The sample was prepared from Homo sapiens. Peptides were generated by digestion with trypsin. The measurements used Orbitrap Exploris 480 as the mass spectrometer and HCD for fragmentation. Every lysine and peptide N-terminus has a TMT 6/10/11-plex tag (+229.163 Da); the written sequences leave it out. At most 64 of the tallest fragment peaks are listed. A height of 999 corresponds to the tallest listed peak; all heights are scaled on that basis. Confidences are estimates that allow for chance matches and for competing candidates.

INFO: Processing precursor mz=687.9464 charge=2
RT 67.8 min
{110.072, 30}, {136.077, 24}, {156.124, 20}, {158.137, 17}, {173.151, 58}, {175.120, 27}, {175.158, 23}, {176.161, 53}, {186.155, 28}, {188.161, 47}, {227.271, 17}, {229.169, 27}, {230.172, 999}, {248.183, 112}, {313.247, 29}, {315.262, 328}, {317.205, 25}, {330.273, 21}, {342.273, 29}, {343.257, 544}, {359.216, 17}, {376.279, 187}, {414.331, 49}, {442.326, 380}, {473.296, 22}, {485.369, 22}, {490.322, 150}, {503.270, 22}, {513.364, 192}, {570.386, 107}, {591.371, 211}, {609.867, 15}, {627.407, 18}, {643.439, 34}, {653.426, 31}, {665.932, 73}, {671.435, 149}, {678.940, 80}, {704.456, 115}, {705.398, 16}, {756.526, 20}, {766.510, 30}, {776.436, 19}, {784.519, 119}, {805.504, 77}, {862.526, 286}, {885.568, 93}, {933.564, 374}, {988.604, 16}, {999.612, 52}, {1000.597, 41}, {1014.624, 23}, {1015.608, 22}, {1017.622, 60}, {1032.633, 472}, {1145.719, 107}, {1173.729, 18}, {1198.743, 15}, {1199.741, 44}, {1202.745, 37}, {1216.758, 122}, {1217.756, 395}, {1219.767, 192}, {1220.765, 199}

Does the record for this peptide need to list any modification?
No modification to report.

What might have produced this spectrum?
IVAGTLTNK
How sure: 99%

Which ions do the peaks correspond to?
whole tag (230.172), b(1) (343.257), y(8) (1032.633), b(2) (442.326), y(7) (933.564), a(1) (315.262), y(6) (862.526), y(3) (591.371), b(3) (513.364), y(1) (376.279), y(2) (490.322), b(5) (671.435), b(6) (784.519), y(4) (704.456), b(4) (570.386), b(7) (885.568), prec-H2O²⁺ (678.940), y(5) (805.504), b(8) (999.612), a(2) (414.331), a(5) (643.439), b(5)-H2O (653.426), b(6)-H2O (766.510), y(8)-H2O (1014.624), a(3) (485.369), y(2)-NH3 (473.296), y(8)-NH3 (1015.608), a(6) (756.526)

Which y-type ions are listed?
y1, y2, y3, y4, y5, y6, y7 and y8.

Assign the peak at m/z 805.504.
The ion y(5) gives the peak at m/z 805.504; it corresponds to the last 5 residues (TLTNK), charge 1+.

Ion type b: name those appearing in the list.
b1, b2, b3, b4, b5, b6, b7 and b8.

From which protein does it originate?
NADH dehydrogenase [ubiquinone] iron-sulfur protein 7, mitochondrial (NDUFS7, O75251), residues 121 to 129.